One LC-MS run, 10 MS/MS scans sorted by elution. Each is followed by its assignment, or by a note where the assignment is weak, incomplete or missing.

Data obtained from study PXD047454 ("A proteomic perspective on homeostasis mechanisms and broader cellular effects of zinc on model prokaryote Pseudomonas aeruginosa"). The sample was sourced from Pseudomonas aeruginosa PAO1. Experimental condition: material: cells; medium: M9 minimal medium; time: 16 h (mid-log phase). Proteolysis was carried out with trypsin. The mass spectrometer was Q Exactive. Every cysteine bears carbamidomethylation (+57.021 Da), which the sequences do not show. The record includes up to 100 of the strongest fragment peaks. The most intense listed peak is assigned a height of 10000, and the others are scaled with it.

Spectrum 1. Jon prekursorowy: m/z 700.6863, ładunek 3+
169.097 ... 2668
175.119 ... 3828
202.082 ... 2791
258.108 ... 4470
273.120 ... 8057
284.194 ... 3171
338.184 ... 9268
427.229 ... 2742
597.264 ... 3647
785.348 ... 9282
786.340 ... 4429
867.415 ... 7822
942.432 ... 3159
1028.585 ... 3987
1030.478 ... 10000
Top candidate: VAQQVLALDGYGVSTSGDYR picked at isotope +1 (very likely, 90%)
PTMs: none | Calculated monoisotopic mass: 2098.0331 Da | Measured neutral mass: 2099.037 Da (M+1 peak)
Fragment assignments:
m/z 175.119: y1+
m/z 338.184: y2+
m/z 427.229: b4+
m/z 597.264: y5+
m/z 785.348: y7+

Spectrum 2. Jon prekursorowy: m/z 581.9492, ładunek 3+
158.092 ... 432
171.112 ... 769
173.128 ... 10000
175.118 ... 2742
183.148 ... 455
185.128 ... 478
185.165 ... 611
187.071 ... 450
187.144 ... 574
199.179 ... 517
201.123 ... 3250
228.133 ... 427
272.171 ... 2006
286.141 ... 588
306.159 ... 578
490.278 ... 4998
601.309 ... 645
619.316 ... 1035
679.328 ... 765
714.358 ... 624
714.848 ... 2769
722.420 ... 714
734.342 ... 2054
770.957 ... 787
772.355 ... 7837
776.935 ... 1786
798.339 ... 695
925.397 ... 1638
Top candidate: no reliable match
Measured neutral mass: 1742.826 Da

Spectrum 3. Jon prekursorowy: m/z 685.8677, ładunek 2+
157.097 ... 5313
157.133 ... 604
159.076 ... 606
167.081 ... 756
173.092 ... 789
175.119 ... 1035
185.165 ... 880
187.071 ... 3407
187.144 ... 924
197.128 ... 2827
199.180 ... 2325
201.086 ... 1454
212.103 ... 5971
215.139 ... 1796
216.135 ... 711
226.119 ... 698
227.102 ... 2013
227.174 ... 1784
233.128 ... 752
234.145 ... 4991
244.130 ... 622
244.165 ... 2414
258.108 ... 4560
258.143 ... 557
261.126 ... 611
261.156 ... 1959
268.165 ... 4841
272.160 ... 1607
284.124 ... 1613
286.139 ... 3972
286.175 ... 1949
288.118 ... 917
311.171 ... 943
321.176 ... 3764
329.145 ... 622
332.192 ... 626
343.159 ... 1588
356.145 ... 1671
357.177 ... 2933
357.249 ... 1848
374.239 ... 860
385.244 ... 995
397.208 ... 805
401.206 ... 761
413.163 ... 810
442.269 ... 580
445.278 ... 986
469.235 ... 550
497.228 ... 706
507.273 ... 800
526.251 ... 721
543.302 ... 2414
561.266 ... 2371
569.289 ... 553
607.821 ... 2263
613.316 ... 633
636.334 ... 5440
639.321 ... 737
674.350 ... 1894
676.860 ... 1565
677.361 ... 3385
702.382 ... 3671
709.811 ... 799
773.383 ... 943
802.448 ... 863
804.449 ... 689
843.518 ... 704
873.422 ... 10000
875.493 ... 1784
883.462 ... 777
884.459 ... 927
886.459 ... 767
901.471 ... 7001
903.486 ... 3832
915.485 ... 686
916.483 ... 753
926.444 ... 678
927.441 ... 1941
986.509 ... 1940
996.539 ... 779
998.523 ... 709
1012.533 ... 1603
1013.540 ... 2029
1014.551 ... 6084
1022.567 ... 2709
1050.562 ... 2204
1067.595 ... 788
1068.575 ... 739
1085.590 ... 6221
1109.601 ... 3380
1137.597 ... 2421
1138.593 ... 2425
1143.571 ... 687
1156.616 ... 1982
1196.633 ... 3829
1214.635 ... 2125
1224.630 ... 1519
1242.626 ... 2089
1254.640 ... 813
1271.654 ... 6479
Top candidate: no reliable match
Measured neutral mass: 1369.721 Da

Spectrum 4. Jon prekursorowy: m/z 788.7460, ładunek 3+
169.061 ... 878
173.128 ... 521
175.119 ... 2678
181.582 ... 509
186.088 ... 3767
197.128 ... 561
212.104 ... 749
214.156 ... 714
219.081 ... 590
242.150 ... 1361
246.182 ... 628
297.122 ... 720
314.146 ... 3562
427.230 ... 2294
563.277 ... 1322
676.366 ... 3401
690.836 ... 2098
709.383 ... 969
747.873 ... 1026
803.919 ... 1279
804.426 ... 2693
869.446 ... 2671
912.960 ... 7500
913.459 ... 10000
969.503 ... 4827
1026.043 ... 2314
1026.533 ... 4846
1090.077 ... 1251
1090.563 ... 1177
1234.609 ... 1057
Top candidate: GQQLISMLIPESGAQILTASER and a sodium ion in place of a proton (+21.982 Da), position not fixed by the fragments (toss-up, 40%)
Measured neutral mass: 2363.216 Da
Fragment assignments:
m/z 169.061: b2-NH3+
m/z 175.119: y1+
m/z 186.088: b2+
m/z 214.156: internal QL-CO
m/z 219.081: internal SM
m/z 242.150: internal QL
m/z 297.122: b3-NH3+
m/z 314.146: b3+
m/z 427.230: b4+
m/z 563.277: y5+
m/z 676.366: y6+
m/z 690.836: y13++
m/z 803.919: y15++
m/z 869.446: y16++
m/z 912.960: y17++
m/z 913.459: y17++ M+1
m/z 969.503: y18++
m/z 1026.043: y19++
m/z 1090.077: y20++

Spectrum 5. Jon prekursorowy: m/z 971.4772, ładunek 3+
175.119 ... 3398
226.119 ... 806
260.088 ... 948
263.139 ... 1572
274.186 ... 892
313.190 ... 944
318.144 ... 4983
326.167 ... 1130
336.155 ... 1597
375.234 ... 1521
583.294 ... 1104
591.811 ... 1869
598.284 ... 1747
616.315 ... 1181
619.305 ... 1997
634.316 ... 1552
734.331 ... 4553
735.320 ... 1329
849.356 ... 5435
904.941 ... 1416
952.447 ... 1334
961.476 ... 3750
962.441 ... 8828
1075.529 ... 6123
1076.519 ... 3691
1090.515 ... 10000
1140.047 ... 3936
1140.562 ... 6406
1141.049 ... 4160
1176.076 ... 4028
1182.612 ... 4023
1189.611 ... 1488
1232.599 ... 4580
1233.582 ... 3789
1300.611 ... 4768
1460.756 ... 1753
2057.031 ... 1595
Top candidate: STFLNAVSGDLPIDSGQILIDDEDVTR + a sodium ion in place of a proton (+21.982 Da) (site open) (toss-up, 40%)
Measured neutral mass: 2911.410 Da
Fragment assignments:
m/z 175.119: y1+
m/z 260.088: internal DSG
m/z 318.144: b3-H2O+
m/z 336.155: b3+
m/z 375.234: y3+
m/z 598.284: internal PIDSGQ
m/z 616.315: b6-H2O+
m/z 619.305: y5+
m/z 634.316: b6+
m/z 734.331: y6+
m/z 849.356: y7+
m/z 962.441: y8+
m/z 1075.529: y9+
m/z 1090.515: y20++
m/z 1140.047: y21++
m/z 1232.599: y23++

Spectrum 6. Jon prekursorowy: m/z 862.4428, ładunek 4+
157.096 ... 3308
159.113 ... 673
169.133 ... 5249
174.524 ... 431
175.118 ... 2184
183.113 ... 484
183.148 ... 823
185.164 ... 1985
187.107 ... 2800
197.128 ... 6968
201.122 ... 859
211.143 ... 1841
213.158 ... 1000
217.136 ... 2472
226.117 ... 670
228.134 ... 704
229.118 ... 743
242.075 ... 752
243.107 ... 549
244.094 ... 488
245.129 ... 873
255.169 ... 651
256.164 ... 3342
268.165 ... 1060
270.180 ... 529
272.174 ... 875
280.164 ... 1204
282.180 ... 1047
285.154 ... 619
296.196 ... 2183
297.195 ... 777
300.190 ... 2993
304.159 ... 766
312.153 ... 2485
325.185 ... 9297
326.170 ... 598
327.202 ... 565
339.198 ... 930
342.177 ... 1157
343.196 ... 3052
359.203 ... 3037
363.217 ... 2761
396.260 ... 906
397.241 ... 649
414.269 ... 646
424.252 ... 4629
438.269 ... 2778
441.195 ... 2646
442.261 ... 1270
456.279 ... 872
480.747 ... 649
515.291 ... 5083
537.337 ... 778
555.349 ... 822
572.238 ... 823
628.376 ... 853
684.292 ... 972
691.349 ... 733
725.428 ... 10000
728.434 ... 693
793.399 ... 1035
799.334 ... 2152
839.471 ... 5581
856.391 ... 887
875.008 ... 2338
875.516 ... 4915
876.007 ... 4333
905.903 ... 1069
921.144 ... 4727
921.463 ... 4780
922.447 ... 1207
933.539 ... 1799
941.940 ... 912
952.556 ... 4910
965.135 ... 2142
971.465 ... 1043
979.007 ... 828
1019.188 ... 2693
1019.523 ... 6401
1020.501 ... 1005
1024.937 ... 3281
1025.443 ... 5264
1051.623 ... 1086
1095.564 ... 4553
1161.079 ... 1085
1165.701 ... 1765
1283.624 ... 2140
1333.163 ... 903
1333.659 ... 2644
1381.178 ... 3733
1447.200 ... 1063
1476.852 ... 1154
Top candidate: GVVSVIMPVEDMPHDANGTPVDIVLNPLGVPSR, carrying a sodium ion in place of a proton (+21.982 Da) at an undetermined site (very likely, 90%)
Measured neutral mass: 3445.742 Da
Fragment assignments:
m/z 157.096: b2+
m/z 175.118: y1+
m/z 243.107: internal ANG
m/z 256.164: b3+
m/z 268.165: internal PLG
m/z 270.180: internal LGV
m/z 282.180: internal SVI-H2O
m/z 300.190: internal SVI
m/z 312.153: internal PVD
m/z 325.185: b4-H2O+
m/z 326.170: internal PVE
m/z 327.202: internal VLN
m/z 342.177: y3-NH3+
m/z 343.196: b4+
m/z 359.203: y3+
m/z 363.217: y7++
m/z 414.269: a5+
m/z 424.252: b5-H2O+
m/z 438.269: internal LNPL
m/z 441.195: internal PVED
m/z 442.261: b5+
m/z 515.291: y5+
m/z 537.337: b6-H2O+
m/z 555.349: b6+
m/z 572.238: internal PVEDM
m/z 628.376: y6+
m/z 725.428: y7+
m/z 839.471: y8+
m/z 952.556: y9+
m/z 1051.623: y10+
m/z 1095.564: y21++
m/z 1161.079: y22++
m/z 1381.178: y26++

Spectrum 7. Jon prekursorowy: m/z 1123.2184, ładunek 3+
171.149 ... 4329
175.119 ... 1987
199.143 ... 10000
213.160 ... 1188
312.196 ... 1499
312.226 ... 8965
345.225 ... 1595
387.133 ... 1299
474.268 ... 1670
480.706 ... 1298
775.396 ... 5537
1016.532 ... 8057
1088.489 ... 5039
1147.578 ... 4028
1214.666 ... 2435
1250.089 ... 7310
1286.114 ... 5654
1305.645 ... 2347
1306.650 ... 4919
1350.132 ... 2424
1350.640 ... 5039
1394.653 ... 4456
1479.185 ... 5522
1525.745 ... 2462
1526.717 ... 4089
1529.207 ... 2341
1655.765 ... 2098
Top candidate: VVIVGNSEAPILPECIEGYSAMGALATEEGLR, carrying a sodium ion in place of a proton (+21.982 Da) at an undetermined site (toss-up, 40%)
Measured neutral mass: 3366.633 Da
Fragment assignments:
m/z 171.149: a2+
m/z 175.119: y1+
m/z 199.143: b2+
m/z 213.160: internal VI
m/z 312.226: b3+
m/z 345.225: y3+
m/z 474.268: y4+
m/z 775.396: y7+
m/z 1016.532: y10+
m/z 1088.489: y20++
m/z 1147.578: y11+
m/z 1250.089: y23++
m/z 1305.645: y13+
m/z 1350.132: y25++
m/z 1350.640: y25++ M+1
m/z 1479.185: y28++
m/z 1525.745: y15+

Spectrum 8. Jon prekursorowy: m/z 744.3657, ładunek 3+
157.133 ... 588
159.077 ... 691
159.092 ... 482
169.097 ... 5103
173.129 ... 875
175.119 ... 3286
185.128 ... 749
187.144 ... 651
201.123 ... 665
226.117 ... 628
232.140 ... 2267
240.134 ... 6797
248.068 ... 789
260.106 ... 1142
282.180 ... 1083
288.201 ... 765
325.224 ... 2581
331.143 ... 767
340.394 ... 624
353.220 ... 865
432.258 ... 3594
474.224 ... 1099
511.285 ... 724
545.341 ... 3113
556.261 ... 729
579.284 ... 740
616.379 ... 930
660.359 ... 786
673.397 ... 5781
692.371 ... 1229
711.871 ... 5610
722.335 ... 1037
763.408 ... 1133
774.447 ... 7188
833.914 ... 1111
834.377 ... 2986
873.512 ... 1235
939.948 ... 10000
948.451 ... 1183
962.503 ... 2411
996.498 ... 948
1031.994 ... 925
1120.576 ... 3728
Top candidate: VCASTLSDLYSCVTGAIGSLR picked at isotope +1 (near certain, 99%)
PTMs: only the fixed ones | Calculated monoisotopic mass: 2229.0770 Da | Measured neutral mass: 2230.075 Da (M+1 peak)
Fragment assignments:
m/z 175.119: y1+
m/z 260.106: b2+
m/z 288.201: y2+
m/z 331.143: b3+
m/z 432.258: y4+
m/z 545.341: y5+
m/z 616.379: y6+
m/z 673.397: y7+
m/z 774.447: y8+
m/z 873.512: y9+
m/z 1120.576: y11+

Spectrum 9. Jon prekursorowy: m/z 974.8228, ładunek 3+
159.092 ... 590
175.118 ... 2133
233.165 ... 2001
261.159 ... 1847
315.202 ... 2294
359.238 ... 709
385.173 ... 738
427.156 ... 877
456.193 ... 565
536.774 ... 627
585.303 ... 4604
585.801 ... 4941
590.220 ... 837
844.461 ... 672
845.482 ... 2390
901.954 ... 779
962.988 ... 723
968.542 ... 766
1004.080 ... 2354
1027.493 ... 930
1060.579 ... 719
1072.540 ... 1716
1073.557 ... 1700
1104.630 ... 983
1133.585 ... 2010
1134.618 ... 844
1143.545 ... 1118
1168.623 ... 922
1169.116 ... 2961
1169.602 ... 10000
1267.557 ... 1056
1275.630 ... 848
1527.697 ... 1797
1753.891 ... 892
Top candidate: FLLSNLNGFDPATDLLPPQEMLALDR, carrying a sodium ion in place of a proton (+21.982 Da) at an undetermined site (toss-up, 40%)
Measured neutral mass: 2921.447 Da
Fragment assignments:
m/z 175.118: y1+
m/z 233.165: a2+
m/z 261.159: b2+
m/z 385.173: internal PATD
m/z 536.774: y9++
m/z 585.303: y10++
m/z 585.801: y10++ M+1
m/z 1072.540: y9+
m/z 1143.545: b10+
m/z 1169.602: y10+
m/z 1527.697: b14+
m/z 1753.891: b16+

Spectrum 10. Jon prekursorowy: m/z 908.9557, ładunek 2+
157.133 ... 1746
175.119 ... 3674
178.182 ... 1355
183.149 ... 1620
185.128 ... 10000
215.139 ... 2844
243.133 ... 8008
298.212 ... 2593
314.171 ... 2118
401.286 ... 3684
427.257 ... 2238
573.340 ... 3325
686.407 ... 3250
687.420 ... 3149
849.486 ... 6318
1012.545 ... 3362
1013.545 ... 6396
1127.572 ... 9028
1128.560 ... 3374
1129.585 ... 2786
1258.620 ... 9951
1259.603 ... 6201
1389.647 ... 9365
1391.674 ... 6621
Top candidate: LALEMMDYYLGDIIR picked at isotope +1 (near certain, 99%)
PTMs: none | Calculated monoisotopic mass: 1814.8947 Da | Measured neutral mass: 1815.897 Da (M+1 peak)
Fragment assignments:
m/z 157.133: a2+
m/z 175.119: y1+
m/z 185.128: b2+
m/z 215.139: internal LE-CO
m/z 243.133: internal LE
m/z 298.212: b3+
m/z 314.171: internal ALE
m/z 401.286: y3+
m/z 427.257: b4+
m/z 573.340: y5+
m/z 686.407: y6+
m/z 849.486: y7+
m/z 1012.545: y8+
m/z 1013.545: y8+ M+1
m/z 1127.572: y9+
m/z 1258.620: y10+
m/z 1389.647: y11+